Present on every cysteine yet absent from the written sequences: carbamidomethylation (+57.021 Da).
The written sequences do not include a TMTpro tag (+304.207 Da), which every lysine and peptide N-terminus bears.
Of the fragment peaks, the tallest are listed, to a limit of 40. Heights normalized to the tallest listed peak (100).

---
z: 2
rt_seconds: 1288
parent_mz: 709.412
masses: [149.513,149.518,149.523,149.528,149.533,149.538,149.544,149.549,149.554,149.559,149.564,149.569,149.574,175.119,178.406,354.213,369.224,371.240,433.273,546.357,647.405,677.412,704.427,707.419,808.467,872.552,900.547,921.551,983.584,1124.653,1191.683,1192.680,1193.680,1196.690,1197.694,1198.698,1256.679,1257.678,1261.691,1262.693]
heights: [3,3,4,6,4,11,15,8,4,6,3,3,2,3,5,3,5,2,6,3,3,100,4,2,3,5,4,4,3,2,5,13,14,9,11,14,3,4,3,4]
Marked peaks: y(1) +R (175.119); y(3) +PV (371.240); b(1) +Q (433.273); b(2) +L (546.357); b(3) +T (647.405); b(4) +G (704.427); b(6) +PV (900.547); y(3)-NH3 (354.213); y(7)-CH4SO (707.419); y(8)-CH4SO (808.467); y(9)-CH4SO (921.551); b(7)-CH4SO (983.584); a(6) (872.552); parent-CH4SO²⁺ (677.412)
Rank 1: QLTGPVM(+15.99)PVR (90%)
Modifications: oxidation on M7
Theoretical neutral mass: 1416.8084 Da
Bond coverage: 7 of 9
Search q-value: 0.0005
Source protein: Large ribosomal subunit protein eL13 (RPL13, P26373)
Residues: 149-158
Taxon: Homo sapiens
Residues the ladder does not order: P5-V6, P8-V9

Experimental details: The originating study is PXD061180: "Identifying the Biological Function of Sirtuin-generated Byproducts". Sampled organism(s): Homo sapiens. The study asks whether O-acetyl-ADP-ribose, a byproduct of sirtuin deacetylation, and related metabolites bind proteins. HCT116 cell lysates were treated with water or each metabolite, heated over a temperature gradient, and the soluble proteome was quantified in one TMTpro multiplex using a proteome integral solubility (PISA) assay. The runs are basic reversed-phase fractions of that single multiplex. Sample details: strain: HCT116; material: cell lysate; extract: soluble fraction after 48-58 °C heat gradient; multiplexed treatments: water control, O-acetyl-ADP-ribose, ADP-ribose, nicotinamide, NAD, AMP (1 mM each). Protease used: trypsin. The peptide ions were fragmented by HCD; the mass spectrometer was Orbitrap Fusion Lumos.